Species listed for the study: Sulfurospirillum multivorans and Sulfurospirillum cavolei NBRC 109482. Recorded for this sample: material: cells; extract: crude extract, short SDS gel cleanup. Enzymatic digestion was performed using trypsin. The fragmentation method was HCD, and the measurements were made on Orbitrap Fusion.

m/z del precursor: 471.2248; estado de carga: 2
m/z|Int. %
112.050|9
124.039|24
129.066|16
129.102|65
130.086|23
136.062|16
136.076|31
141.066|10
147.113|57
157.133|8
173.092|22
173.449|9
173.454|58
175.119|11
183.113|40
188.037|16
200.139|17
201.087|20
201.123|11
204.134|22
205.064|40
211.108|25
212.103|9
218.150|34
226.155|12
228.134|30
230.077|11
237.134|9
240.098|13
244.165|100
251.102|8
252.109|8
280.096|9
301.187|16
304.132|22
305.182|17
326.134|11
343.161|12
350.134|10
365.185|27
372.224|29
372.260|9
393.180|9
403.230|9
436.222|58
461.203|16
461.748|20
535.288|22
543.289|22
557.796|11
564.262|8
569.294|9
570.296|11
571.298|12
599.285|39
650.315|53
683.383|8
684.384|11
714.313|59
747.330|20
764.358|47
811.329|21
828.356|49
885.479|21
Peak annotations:
- 147.11: y1 +K
- 218.15: y2 +A
- 365.19: y3 +M(+15.99)
- 436.22: y4 +A
- 599.29: y5 +Y
- 714.31: y6 +D
- 828.36: y7 +N
- 228.13: b2 +LN
- 343.16: b3 +D
- 129.10: y1-H2O
- 130.09: y1-NH3
- 201.12: y2-NH3
- 301.19: y3-CH4SO
- 372.22: y4-CH4SO
- 535.29: y5-CH4SO
- 650.32: y6-CH4SO
- 764.36: y7-CH4SO
- 811.33: y7-NH3
- 211.11: b2-NH3
- 326.13: b3-NH3
- 200.14: a2
- 350.13: int(DYA)
- 136.08: Imm-Y
Possible identities: {"LNDYAM(+15.99)AK": "99%"}
PTMs: oxidation on M6
Elemental formula: C40H64N10O14S
Precursor error: +2.8 ppm
Bonds covered: 7 of 7
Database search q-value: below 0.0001
From protein: Methylaspartate mutase, E chain (glmE, A0AA86ALW8)
Organism: Sulfurospirillum multivorans
Neutral mass: 940.435 Da
Order not fixed by the main ion series: none